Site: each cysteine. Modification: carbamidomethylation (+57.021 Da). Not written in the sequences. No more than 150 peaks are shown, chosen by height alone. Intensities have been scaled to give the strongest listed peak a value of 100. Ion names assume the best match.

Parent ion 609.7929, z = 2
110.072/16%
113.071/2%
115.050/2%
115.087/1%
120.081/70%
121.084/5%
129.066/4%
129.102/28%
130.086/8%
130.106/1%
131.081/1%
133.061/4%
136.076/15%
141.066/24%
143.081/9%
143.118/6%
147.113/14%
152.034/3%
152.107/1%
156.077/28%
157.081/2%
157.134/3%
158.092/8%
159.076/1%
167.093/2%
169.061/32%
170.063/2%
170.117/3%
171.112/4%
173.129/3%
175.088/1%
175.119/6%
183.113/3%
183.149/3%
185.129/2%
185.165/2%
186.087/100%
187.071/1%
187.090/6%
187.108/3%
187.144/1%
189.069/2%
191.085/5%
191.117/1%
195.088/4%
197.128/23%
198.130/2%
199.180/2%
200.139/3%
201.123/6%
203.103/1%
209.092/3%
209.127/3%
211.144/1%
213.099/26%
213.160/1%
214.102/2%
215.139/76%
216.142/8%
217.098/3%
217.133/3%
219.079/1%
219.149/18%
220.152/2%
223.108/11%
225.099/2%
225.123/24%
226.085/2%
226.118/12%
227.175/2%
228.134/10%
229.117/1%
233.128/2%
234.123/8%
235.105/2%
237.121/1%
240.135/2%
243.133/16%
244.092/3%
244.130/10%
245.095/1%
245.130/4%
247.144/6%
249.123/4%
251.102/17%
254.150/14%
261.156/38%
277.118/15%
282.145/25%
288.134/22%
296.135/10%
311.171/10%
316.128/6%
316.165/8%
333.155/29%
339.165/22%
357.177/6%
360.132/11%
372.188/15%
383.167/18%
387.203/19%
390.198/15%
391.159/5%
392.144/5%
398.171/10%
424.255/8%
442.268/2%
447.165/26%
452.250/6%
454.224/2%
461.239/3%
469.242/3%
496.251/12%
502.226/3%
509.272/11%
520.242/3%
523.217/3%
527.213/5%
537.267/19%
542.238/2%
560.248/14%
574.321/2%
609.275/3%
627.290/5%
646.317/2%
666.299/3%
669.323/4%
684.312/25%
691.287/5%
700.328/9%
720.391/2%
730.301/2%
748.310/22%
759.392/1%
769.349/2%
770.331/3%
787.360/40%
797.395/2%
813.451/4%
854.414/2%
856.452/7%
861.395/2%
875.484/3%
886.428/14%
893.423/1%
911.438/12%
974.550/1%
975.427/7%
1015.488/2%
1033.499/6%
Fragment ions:
y1 +K 147.11
y2 +N 261.16
y3 +E 390.20
y4 +F 537.27
y5 +Y 700.33
y6 +S 787.36
y7 +V 886.43
y8 +F 1033.50
b2 +AN 186.09
b3 +F 333.16
y1-H2O 129.10
y1-NH3 130.09
y2-NH3 244.13
y3-H2O 372.19
y4-NH3 520.24
y6-H2O 769.35
y6-NH3 770.33
y8-H2O 1015.49
b2-NH3 169.06
b3-NH3 316.13
b5-NH3 502.23
a2 158.09
internal-FEN 391.16
internal-SYF 398.17
internal-SYFE 527.21
immonium F 120.08
immonium Y 136.08
immonium F M+1 121.08
y1-H2O M+1 130.11
b2-NH3 M+1 170.06
b2 M+1 187.09
ID: ANFVSYFENK
ID confidence: near certain
Runners-up: none close
Modified residues: none; Elemental formula: C57H79N13O17; Calculated mass: 1217.5717 Da; Precursor mass error: -0.4 ppm; From protein: 26S proteasome non-ATPase regulatory subunit 13 (LOC118280467, A0A2H1VPB4); Residues: 69-78; Taxon: Spodoptera frugiperda

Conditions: Species in the dataset: Spodoptera frugiperda and Trichoplusia ni. Recorded for this sample: strain: Sf21; material: cells; extract: tryptic peptides, high pH reversed-phase prefractionated; method: MaxQuant Andromeda peak list, HCD FTMS. The digesting enzyme was trypsin. Peaks come from MaxQuant's processed lists, in which most multiply charged fragments are given as 1+.